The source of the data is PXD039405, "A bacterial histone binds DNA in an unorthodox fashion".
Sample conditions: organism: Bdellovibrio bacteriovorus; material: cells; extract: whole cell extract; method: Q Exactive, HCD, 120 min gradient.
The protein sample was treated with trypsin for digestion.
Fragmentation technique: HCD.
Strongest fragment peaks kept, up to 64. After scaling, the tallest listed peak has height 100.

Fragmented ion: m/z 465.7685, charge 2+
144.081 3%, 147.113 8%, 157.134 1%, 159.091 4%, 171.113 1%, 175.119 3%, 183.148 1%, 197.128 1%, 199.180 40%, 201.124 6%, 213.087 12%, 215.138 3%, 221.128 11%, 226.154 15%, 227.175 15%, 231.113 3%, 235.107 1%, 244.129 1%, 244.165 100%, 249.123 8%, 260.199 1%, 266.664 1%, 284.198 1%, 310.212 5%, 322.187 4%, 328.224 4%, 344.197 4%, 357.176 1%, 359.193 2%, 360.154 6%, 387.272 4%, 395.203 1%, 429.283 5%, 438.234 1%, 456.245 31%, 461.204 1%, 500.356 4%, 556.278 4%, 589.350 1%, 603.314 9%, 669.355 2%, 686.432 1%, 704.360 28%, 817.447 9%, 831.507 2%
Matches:
#1 ILTFPDPK (99%)
Formula: C45H71N9O12
Share of listed intensity explained: 85%
Cleavages seen: 7 of 7
From protein: Peptide deformylase (def, A0A150WFG7)
Residues: 5-12
Protein's organism: Bdellovibrio bacteriovorus
Neutral mass: 929.522 Da
Residues whose order the peaks leave open: none
Fragment ions: 147.113 y1, 197.128 internal LT-H2O, 199.180 a2, 213.087 internal PD, 215.138 internal LT, 221.128 internal TF-CO, 226.154 y2-H2O, 227.175 b2, 231.113 internal TF-H2O, 244.165 y2, 249.123 internal TF, 310.212 b3-H2O, 328.224 b3, 359.193 y3, 360.154 internal FPD, 438.234 y4-H2O, 456.245 y4, 461.204 internal TFPD, 603.314 y5, 669.355 b6-H2O, 704.360 y6, 817.447 y7